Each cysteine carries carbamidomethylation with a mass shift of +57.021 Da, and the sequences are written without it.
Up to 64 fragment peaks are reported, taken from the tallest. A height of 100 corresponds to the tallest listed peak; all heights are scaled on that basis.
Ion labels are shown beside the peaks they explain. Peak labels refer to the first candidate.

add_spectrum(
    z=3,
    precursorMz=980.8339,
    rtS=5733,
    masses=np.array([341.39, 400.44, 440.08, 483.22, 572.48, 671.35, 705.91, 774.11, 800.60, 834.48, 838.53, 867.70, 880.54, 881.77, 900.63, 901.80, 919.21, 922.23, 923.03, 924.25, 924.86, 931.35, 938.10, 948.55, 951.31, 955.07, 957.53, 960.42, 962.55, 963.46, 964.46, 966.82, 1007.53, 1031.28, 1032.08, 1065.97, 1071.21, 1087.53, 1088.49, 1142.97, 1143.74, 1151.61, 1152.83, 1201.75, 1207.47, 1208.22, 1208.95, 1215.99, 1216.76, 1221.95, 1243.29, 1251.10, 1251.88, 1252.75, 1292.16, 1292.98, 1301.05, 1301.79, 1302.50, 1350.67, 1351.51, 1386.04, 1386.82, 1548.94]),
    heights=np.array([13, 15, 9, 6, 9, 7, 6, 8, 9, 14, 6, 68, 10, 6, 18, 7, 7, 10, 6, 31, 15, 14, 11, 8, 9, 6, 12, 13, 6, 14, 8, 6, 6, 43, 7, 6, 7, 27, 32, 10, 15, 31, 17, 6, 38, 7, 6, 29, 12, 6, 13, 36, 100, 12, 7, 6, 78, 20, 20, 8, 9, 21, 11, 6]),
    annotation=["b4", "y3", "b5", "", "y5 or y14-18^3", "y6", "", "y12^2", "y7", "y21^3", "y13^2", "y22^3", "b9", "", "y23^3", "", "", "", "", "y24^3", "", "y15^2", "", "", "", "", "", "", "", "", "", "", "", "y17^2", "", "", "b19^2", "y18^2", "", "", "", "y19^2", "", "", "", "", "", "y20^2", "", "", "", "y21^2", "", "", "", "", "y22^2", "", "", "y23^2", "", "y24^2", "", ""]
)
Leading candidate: AVAVVAQQLLSQGEHYW(diox)EVEVGDKPR (75%)

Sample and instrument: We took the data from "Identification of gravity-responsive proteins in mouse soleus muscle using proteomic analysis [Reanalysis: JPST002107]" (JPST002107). Taxonomy: Mus musculus. Experimental condition: strain: C57BL/6J; material: soleus muscle; treatment: hypergravity. Cleaved with trypsin. Run on LTQ Orbitrap Elite. The fragment scans are low resolution (about ±0.5 m/z).